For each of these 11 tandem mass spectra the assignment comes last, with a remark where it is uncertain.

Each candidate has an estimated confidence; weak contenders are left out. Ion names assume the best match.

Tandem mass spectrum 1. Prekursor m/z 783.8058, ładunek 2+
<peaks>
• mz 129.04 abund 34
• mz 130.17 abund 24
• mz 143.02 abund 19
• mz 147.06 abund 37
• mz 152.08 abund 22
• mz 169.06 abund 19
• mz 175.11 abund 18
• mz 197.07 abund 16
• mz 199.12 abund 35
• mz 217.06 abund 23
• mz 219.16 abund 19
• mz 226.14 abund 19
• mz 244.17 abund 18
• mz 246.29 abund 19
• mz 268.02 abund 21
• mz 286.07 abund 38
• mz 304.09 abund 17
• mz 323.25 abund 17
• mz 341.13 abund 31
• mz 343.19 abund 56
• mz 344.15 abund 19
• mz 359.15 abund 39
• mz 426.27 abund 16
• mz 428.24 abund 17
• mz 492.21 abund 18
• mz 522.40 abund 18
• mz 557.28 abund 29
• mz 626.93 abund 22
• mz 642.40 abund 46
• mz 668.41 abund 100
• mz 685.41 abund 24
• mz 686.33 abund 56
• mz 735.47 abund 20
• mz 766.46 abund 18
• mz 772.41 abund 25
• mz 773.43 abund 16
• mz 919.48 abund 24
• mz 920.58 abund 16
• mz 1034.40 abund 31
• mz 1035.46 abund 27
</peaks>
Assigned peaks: 147.06 -> y1, 359.15 -> y3, 217.06 -> b2, 304.09 -> b3, 129.04 -> y1-H2O, 244.17 -> y2-H2O, 428.24 -> y4-H3PO4, 557.28 -> y5-H3PO4, 685.41 -> y6-H3PO4, 343.19 -> y6-H3PO4²⁺, 772.41 -> y7-H3PO4, 919.48 -> y8-H3PO4, 1034.40 -> y9-H3PO4, 626.93 -> y11-H3PO4²⁺, 199.12 -> b2-H2O, 286.07 -> b3-H2O, 773.43 -> y7-H3PO4 isotope, 920.58 -> y8-H3PO4 isotope
Candidate peptides:
1) ESSMDFSKES(ph)PDK | 98%

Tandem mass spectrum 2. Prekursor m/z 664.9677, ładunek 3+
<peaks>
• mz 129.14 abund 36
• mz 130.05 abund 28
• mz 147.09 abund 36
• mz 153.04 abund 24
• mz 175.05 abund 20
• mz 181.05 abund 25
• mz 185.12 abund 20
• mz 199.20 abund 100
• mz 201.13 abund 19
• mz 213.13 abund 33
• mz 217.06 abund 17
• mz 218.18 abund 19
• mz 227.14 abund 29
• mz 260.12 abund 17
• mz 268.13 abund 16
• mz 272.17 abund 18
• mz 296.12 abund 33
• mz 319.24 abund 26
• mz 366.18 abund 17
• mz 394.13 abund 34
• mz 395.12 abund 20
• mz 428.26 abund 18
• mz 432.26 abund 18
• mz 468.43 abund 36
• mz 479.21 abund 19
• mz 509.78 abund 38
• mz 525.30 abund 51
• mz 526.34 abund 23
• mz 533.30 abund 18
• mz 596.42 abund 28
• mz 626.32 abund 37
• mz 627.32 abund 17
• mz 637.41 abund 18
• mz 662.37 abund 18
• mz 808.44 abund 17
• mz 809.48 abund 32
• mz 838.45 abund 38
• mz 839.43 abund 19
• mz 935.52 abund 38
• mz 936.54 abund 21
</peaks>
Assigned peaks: 147.09 -> y1, 218.18 -> y2, 319.24 -> y3, 432.26 -> y4, 533.30 -> y5, 662.37 -> y6, 809.48 -> y7, 227.14 -> b2, 129.14 -> y1-H2O, 201.13 -> y2-NH3, 296.12 -> b3-H2O, 479.21 -> b9-H3PO4²⁺, 199.20 -> a2
Candidate peptides:
1) LISESS(ph)PM(ox)NEFETLTAK | 55%
2) LIS(ph)ESSPM(ox)NEFETLTAK | 30%
3) LISES(ph)SPM(ox)NEFETLTAK | 10%

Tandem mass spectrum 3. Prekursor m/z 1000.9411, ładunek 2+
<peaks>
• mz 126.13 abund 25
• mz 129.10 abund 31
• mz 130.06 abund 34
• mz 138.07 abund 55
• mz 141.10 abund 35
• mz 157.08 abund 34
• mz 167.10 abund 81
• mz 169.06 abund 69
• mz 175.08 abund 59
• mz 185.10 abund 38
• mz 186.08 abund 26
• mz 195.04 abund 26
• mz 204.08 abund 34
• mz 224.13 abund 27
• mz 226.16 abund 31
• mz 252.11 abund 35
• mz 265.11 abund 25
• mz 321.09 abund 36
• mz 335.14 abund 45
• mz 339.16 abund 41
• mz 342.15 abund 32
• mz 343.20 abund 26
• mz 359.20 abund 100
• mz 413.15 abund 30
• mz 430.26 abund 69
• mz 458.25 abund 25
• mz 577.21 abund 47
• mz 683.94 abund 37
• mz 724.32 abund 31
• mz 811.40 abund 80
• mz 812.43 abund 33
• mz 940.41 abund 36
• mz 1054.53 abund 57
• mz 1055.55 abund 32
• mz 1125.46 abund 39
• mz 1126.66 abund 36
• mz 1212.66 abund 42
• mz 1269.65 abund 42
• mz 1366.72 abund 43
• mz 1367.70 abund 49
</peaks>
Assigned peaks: 175.08 -> y1, 359.20 -> y3, 430.26 -> y4, 577.21 -> y5, 724.32 -> y6, 811.40 -> y7, 940.41 -> y8, 1054.53 -> y9, 1125.46 -> y10, 1212.66 -> y11, 1269.65 -> y12, 1366.72 -> y13, 683.94 -> y13²⁺, 157.08 -> y1-H2O, 413.15 -> y4-NH3, 185.10 -> b2-H3PO4, 265.11 -> b2-H2O, 812.43 -> y7 isotope, 1055.55 -> y9 isotope
Candidate peptides:
1) TT(ph)PAPSPGSANESFFAPSR | 75%
2) TTPAPS(ph)PGSANESFFAPSR | 15%
3) T(ph)TPAPSPGSANESFFAPSR | 5%

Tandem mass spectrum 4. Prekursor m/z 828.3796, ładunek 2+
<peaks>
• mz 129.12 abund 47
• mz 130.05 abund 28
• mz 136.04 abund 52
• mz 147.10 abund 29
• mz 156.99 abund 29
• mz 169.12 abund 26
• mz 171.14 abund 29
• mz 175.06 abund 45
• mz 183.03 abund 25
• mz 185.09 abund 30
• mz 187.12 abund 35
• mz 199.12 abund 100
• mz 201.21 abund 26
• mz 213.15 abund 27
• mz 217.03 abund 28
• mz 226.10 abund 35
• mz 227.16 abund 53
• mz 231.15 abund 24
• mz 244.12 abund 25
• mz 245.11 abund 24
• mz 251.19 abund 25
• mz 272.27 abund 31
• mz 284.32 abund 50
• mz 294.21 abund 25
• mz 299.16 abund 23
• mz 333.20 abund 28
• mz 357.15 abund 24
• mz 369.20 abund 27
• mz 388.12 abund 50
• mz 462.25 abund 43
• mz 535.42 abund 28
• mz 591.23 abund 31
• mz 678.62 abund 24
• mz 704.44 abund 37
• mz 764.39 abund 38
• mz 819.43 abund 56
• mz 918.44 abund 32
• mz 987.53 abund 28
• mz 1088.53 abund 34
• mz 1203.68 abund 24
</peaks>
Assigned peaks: 175.06 -> y1, 333.20 -> y3, 462.25 -> y4, 591.23 -> y5, 704.44 -> y6, 918.44 -> y8, 227.16 -> b2, 284.32 -> b3, 987.53 -> y9-H3PO4, 1088.53 -> y10-H3PO4, 1203.68 -> y11-H3PO4, 199.12 -> a2
Candidate peptides:
1) ILGADTS(ph)VDLEETGR | 80%
2) ILGADT(ph)SVDLEETGR | 20%

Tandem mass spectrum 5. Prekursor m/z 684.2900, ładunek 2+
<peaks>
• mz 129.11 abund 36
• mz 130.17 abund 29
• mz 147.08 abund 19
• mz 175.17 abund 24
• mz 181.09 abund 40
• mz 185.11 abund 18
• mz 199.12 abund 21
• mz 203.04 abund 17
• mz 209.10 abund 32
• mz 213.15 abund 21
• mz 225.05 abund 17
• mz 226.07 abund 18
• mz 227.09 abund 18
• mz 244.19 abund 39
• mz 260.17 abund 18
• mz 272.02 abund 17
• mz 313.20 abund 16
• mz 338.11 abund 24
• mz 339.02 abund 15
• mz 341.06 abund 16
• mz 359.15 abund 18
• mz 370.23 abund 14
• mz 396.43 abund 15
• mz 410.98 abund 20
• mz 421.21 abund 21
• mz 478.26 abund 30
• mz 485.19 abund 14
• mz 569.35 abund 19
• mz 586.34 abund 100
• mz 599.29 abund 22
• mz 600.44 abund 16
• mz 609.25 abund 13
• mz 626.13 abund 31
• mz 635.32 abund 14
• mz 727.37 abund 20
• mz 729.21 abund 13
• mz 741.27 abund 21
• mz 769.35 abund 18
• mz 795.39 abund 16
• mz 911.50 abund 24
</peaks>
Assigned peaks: 147.08 -> y1, 244.19 -> y2, 626.13 -> y5, 741.27 -> y6, 911.50 -> y8, 129.11 -> y1-H2O, 226.07 -> y2-H2O, 313.20 -> y3-H3PO4, 209.10 -> b2-H2O, 338.11 -> b3-H2O, 199.12 -> a2, 599.29 -> a6, 609.25 -> b6-H2O or y5-NH3, 635.32 -> precursor-H3PO4²⁺
Candidate peptides:
1) EPETGLDNTS(ph)PK | 95%
2) EPETGLDNT(ph)SPK | 5%

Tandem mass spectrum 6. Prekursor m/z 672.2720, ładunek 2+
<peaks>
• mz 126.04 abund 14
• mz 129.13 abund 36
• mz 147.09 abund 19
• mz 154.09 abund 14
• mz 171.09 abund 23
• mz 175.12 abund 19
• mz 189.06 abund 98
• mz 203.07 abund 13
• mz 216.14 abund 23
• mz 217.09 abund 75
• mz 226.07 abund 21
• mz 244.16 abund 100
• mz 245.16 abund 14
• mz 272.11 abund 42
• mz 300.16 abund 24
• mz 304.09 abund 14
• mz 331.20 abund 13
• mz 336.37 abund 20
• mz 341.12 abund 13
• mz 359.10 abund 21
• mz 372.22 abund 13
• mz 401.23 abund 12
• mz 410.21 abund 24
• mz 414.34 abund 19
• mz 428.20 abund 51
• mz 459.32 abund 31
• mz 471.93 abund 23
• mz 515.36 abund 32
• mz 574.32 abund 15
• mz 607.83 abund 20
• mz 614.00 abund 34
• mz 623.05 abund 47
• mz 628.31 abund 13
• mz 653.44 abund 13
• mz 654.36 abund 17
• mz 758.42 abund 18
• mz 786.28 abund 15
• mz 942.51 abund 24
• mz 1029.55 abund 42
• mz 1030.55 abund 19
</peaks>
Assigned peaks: 147.09 -> y1, 244.16 -> y2, 372.22 -> y3, 459.32 -> y4, 574.32 -> y5, 336.37 -> y6²⁺, 758.42 -> y7, 217.09 -> b2, 304.09 -> b3, 129.13 -> y1-H2O, 226.07 -> y2-H2O, 653.44 -> y6-H2O, 654.36 -> y6-NH3, 414.34 -> y8-H3PO4²⁺, 942.51 -> y9-H3PO4, 471.93 -> y9-H3PO4²⁺, 1029.55 -> y10-H3PO4, 515.36 -> y10-H3PO4²⁺, 401.23 -> b4-H2O, 189.06 -> a2, 623.05 -> precursor-H3PO4²⁺, 1030.55 -> y10-H3PO4 isotope
Candidate peptides:
1) SESDS(ph)SPDSKPK | 90%

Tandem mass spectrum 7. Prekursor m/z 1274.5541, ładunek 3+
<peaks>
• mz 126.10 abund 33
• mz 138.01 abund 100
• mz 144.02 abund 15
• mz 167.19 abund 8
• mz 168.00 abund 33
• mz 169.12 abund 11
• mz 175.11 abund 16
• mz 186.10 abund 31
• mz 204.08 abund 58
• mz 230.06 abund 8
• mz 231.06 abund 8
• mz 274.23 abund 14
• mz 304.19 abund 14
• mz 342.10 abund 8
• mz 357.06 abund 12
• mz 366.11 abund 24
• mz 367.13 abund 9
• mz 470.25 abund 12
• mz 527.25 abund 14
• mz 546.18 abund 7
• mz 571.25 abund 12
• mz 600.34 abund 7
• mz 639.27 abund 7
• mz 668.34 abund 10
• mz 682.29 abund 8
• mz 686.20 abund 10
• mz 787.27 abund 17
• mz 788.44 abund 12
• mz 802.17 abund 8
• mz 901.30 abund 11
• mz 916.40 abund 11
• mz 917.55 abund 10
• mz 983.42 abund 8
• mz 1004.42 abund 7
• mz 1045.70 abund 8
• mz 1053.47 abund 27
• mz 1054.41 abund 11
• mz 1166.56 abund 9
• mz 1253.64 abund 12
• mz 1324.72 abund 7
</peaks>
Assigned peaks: none made
Candidate peptides: unidentified

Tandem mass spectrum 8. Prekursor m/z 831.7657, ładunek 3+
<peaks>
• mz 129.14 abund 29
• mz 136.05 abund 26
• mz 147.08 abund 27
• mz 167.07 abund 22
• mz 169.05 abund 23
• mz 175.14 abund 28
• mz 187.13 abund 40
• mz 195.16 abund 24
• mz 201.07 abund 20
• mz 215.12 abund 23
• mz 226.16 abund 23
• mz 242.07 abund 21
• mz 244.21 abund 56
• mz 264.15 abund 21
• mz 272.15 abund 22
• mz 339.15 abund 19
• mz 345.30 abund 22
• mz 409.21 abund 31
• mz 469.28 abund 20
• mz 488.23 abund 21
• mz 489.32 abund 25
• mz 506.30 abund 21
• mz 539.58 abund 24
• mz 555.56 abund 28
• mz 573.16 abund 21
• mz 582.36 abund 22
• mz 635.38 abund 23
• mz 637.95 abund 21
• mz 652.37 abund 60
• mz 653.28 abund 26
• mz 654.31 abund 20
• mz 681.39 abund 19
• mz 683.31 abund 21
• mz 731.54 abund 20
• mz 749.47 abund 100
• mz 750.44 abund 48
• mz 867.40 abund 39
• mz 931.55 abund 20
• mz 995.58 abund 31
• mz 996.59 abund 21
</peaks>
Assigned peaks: 147.08 -> y1, 244.21 -> y2, 345.30 -> y3, 652.37 -> y6, 749.47 -> y7, 215.12 -> b2, 683.31 -> b6, 867.40 -> b8, 539.58 -> b10²⁺, 129.14 -> y1-H2O, 226.16 -> y2-H2O, 635.38 -> y6-NH3, 731.54 -> y7-H2O, 931.55 -> y9-H3PO4, 637.95 -> b12-H2O²⁺, 187.13 -> a2, 653.28 -> y6 isotope, 750.44 -> y7 isotope
Candidate peptides:
1) LTPFHSPSPLQSTALS(ph)PPPLTPK | 95%

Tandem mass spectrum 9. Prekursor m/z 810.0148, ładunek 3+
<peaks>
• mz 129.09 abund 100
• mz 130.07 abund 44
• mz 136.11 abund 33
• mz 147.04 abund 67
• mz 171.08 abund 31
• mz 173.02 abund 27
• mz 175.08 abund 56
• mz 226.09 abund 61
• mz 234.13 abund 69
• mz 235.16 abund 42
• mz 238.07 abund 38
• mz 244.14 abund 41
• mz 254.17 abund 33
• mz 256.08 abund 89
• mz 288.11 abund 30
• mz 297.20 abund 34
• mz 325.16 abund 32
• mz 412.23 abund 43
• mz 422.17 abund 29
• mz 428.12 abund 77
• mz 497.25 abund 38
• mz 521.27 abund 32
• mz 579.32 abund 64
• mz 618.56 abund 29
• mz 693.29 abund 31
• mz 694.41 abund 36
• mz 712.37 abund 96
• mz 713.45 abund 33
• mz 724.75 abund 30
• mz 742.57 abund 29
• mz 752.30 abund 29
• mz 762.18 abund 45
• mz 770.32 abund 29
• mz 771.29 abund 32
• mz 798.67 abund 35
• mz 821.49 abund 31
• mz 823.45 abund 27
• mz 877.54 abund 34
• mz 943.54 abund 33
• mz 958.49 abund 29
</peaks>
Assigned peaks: none made
Candidate peptides: unassigned

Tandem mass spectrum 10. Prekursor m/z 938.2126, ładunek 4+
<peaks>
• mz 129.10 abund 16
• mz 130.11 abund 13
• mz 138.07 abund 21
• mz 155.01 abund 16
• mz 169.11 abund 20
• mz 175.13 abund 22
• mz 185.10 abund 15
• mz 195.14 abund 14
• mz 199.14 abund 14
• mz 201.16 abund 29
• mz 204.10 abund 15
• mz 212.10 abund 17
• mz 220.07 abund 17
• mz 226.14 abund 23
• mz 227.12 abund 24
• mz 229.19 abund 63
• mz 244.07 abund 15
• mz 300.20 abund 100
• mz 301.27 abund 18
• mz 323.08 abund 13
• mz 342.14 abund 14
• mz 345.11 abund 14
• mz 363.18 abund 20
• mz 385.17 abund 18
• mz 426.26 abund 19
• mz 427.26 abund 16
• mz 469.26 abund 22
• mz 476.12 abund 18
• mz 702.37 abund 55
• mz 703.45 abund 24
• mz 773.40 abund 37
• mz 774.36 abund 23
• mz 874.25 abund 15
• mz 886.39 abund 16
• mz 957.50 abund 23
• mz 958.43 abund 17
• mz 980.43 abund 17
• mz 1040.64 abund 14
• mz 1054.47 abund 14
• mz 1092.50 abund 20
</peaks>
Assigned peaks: none made
Candidate peptides: unknown

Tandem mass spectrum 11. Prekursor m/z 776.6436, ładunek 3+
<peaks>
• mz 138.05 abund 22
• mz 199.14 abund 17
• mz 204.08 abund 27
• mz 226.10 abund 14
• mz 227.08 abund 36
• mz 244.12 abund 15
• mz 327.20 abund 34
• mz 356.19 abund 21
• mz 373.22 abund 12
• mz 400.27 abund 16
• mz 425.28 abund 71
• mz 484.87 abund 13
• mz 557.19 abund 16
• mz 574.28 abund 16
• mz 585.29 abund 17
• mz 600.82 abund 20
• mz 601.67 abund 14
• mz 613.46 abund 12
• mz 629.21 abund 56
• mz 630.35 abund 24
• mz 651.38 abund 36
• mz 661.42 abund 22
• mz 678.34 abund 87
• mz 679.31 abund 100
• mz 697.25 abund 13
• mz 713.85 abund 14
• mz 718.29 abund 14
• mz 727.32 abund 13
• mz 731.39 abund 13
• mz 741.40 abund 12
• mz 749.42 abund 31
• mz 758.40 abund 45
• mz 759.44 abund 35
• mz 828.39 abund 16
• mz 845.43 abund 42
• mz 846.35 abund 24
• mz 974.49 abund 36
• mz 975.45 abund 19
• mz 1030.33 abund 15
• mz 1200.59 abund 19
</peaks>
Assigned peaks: none made
Candidate peptides: no reliable match

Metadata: Species sampled: Mus musculus. The spectra were recorded on Orbitrap Fusion Lumos. Low-resolution MS/MS; allow 0.5 m/z on fragment masses.